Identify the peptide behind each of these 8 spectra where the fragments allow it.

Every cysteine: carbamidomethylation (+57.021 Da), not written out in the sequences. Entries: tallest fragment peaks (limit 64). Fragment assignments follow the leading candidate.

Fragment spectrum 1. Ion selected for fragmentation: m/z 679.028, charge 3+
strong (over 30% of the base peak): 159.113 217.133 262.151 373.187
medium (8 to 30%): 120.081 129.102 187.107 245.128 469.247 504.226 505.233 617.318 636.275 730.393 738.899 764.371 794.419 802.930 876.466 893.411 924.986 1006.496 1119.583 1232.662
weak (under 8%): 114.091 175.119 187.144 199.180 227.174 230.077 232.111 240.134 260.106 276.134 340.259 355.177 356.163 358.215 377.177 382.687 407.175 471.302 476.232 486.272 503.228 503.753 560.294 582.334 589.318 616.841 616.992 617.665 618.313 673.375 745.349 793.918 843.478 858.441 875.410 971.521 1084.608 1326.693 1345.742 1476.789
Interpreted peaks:
120.081 immonium F
159.113 a2+
175.119 y1+
187.107 b2+
199.180 internal-LL-CO
217.133 internal-PF-CO
227.174 internal-LL
232.111 internal-QM-CO
245.128 internal-PF
260.106 internal-QM
262.151 y2+
276.134 internal-FQ
340.259 internal-LLL
358.215 internal-MLL
373.187 internal-PFQ
377.177 y3+
382.687 y6++
407.175 internal-FQM
471.302 internal-MLLL
486.272 internal-QMLL
503.228 internal-KMQD
503.753 y8++
504.226 internal-PFQM
505.233 y4+
560.294 y9++
616.841 y10++
616.992 y15+++
636.275 y5+
673.375 y11++
730.393 internal-PFQMLL
738.899 y12++
764.371 y6+
793.918 y13-H2O++
794.419 y13-NH3++
802.930 y13++
875.410 y7-H2O+
876.466 y14++
893.411 y7+
924.986 y15++
1006.496 y8+
1119.583 y9+
1232.662 y10+
1345.742 y11+
1476.789 y12+
ID: SVPFQMLLLLEKMQDSR (99%)
Bond coverage: 15 of 16
Observed mass: 2034.062 Da

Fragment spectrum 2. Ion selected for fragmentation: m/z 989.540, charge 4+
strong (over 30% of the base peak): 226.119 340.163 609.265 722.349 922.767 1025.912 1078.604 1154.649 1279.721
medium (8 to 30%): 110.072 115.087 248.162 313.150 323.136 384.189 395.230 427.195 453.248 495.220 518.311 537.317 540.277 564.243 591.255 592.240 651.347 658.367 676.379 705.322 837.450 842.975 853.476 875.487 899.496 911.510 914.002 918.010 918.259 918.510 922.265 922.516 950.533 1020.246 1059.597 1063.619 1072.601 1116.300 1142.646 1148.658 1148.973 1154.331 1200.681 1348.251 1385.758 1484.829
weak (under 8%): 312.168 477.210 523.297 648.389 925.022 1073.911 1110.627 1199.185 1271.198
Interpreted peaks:
110.072 immonium H
226.119 internal-PQ
248.162 y2+
313.150 internal-SPQ
340.163 internal-PQN
384.189 internal-ASPQ
395.230 y3+
427.195 internal-SPQN
453.248 internal-PQNL
477.210 b5-H2O+
495.220 b5+
518.311 internal-PGLLH
591.255 b6-H2O+
592.240 b6-NH3+
609.265 b6+
651.347 y5+
705.322 b7-NH3+
722.349 b7+
837.450 y7+
842.975 y15++
853.476 y23+++
911.510 y16++
922.265 y34++++
922.516 y34++++ 13C
922.767 y34++++ 13C2
950.533 y8+
1025.912 y28+++
1059.597 y29+++
1063.619 y9+
1078.604 y30+++
1116.300 y31+++
1200.681 y10+
1271.198 y23-NH3++
1279.721 y23++
1348.251 y24++
1385.758 y12+
1484.829 y13+
ID: (-17.03)-QASPQNLGTPGLLHPQTSPLLHSLVGQHILSVQQFTK (99%)
Bond coverage: 19 of 36
Observed mass: 3954.131 Da

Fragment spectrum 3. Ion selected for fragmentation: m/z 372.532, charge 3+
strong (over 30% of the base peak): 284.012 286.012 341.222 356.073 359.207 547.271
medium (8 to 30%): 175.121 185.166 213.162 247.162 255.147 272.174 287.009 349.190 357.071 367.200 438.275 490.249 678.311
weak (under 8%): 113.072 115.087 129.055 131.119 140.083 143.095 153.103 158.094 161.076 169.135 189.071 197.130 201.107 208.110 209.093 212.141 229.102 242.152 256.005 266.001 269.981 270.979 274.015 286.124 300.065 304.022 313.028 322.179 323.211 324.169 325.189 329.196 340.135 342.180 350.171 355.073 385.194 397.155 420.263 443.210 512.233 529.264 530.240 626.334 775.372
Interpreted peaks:
158.094 y1-NH3+
161.076 internal-MG-CO
175.121 y1+
185.166 a2+
189.071 internal-MG
201.107 internal-PM-CO
213.162 b2+
229.102 internal-PM
242.152 internal-IQ
255.147 y2-NH3+
272.174 y2+
286.124 internal-PMG
323.211 b3-H2O+
341.222 b3+
342.180 y3-NH3+
359.207 y3+
420.263 b4-H2O+
438.275 b4+
443.210 y8-H2O++
490.249 y4+
529.264 y5-H2O+
530.240 y5-NH3+
547.271 y5+
626.334 b6+
678.311 y6+
775.372 y7+
ID: VIQPMGMSPR (99%)
Bond coverage: 8 of 9
Observed mass: 1114.574 Da

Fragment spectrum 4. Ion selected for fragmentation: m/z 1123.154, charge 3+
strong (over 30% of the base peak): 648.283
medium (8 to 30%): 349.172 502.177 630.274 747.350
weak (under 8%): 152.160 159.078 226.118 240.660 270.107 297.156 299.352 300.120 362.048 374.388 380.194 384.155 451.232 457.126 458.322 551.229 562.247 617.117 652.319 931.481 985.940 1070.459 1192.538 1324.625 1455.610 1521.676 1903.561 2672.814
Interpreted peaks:
159.078 internal-GT
226.118 internal-PQ
270.107 internal-N(+0.98)GP
297.156 internal-PQA
300.120 internal-PSD
349.172 y3+
380.194 internal-PGPQ
451.232 internal-PGPQA
502.177 internal-PSDSD
551.229 y5+
630.274 y6-H2O+
648.283 y6+
747.350 y7+
985.940 y20++
1192.538 y12+
ID: NAEQN(+0.98)GPVDGQGDNPGPQAAEQGTDTAVPSDSDK (30%); alternatively NAEQNGPVDGQGDN(+0.98)PGPQAAEQGTDTAVPSDSDK (5%); alternatively NAEQNGPVDGQGDNPGPQAAEQGTDTAVPSDSDK via the M+1 peak (5%); alternatively another sequence or form (60%)
Observed mass: 3366.440 Da

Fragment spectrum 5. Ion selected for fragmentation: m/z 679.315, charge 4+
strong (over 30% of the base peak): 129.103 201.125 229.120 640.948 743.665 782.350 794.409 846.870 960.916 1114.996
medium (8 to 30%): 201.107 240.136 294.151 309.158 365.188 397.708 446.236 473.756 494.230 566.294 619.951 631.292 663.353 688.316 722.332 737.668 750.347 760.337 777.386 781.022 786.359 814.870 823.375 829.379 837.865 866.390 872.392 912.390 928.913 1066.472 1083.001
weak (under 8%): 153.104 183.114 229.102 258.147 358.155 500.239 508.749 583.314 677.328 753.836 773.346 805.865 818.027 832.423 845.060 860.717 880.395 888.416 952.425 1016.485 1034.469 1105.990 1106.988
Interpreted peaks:
129.103 y1-H2O+
201.107 internal-PM-CO
201.125 a2+
229.102 internal-PM
229.120 b2+
240.136 internal-EK-H2O
258.147 internal-EK
294.151 y2+
309.158 internal-PPN
365.188 y3+
397.708 b7++
446.236 b8++
494.230 y4+
500.239 y8-NH3++
508.749 y8++
583.314 b5+
631.292 y5+
640.948 y16+++
688.316 y11++
743.665 y19+++
750.347 y13-CH4SO++
753.836 y12++
760.337 y6+
773.346 y13-H2O++
777.386 b7-NH3+
782.350 y13++
786.359 y20+++
794.409 b7+
814.870 y14-CH4SO++
829.379 y21+++
837.865 y14-H2O++
846.870 y14++
872.392 y22+++
880.395 y15-CH4SO++
912.390 y15++
928.913 y16-CH4SO++
960.916 y16++
1016.485 y8+
1034.469 y18-CH4SO++
1066.472 y18++
1083.001 y19-CH4SO++
1105.990 y19-H2O++
1114.996 y19++
ID: VEEKPPNPMEGMTEEQKEHEAM(+15.99)K (99%)
Bond coverage: 17 of 22
Observed mass: 2713.231 Da

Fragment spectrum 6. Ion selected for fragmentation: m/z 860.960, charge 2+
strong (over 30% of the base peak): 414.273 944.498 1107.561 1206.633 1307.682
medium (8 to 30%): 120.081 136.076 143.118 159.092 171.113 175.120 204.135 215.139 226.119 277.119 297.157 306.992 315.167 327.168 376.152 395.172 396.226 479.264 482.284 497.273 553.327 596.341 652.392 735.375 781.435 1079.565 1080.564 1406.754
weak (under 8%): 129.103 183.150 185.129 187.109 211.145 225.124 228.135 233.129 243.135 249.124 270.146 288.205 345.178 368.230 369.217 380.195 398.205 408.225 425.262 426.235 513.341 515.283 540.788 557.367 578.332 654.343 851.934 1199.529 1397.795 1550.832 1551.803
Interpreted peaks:
136.076 immonium Y
143.118 a2+
171.113 b2+
175.120 y1+
187.109 internal-SV
228.135 b3+
288.205 y2+
297.157 b4-H2O+
315.167 b4+
345.178 internal-GSVT
396.226 b5-H2O+
425.262 y3+
482.284 y4+
497.273 b6-H2O+
515.283 b6+
553.327 y5+
596.341 b7-H2O+
652.392 y6+
654.343 y11++
781.435 y7+
944.498 y8+
1107.561 y9+
1206.633 y10+
1307.682 y11+
1406.754 y12+
ID: AVGSVTVYYEVAGHLR (99%)
Bond coverage: 14 of 15
Observed mass: 1719.905 Da

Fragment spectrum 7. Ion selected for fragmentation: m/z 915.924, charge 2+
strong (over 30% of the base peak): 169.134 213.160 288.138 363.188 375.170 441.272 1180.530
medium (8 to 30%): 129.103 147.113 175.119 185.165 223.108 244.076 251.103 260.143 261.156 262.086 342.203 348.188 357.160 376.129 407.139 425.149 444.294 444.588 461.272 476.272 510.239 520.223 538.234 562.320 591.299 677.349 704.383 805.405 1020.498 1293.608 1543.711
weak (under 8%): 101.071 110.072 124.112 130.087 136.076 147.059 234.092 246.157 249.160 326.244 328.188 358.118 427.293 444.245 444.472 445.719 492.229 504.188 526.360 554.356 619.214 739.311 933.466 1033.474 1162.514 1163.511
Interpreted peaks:
101.071 immonium Q
129.103 a1+
130.087 y1-NH3+
136.076 immonium Y
147.113 y1+
223.108 internal-SY-CO
251.103 internal-SY
260.143 a2+
261.156 y2+
288.138 b2+
348.188 y3+
357.160 b3-H2O+
358.118 internal-CSQ-H2O
375.170 b3+
376.129 internal-CSQ
444.245 y4-NH3+
461.272 y4+
504.188 internal-CSQQ
510.239 a4+
520.223 b4-H2O+
538.234 b4+
562.320 y5+
677.349 y6+
805.405 y7+
933.466 y8+
1020.498 y9+
1162.514 y10-H2O+
1163.511 y10-NH3+
1180.530 y10+
1293.608 y11+
1543.711 y13+
ID: (+43.01)-IMSYICSQQDTLSNK (99%)
Bond coverage: 13 of 14
Observed mass: 1829.833 Da

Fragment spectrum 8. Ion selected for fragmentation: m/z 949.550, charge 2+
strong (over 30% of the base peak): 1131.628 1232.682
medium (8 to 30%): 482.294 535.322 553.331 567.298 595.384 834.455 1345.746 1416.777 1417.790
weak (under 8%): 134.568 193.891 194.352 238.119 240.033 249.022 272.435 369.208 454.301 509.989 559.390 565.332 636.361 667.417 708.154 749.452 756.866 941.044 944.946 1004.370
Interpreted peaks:
238.119 b3-H2O+
369.208 b4+
454.301 a5+
482.294 b5+
535.322 b6-H2O+
553.331 b6+
565.332 internal-PSLPGL
567.298 y5+
749.452 b8-H2O+
834.455 y8+
941.044 precursor-NH3++
1131.628 y11+
1232.682 y12+
1345.746 y13+
1416.777 y14+
ID: APSLLALTPSLPGLPASHR (90%)
Bond coverage: 7 of 18
Observed mass: 1897.085 Da

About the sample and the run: Source organism: Homo sapiens. The protein sample was treated with trypsin for digestion. The technique used to fragment the peptides was HCD.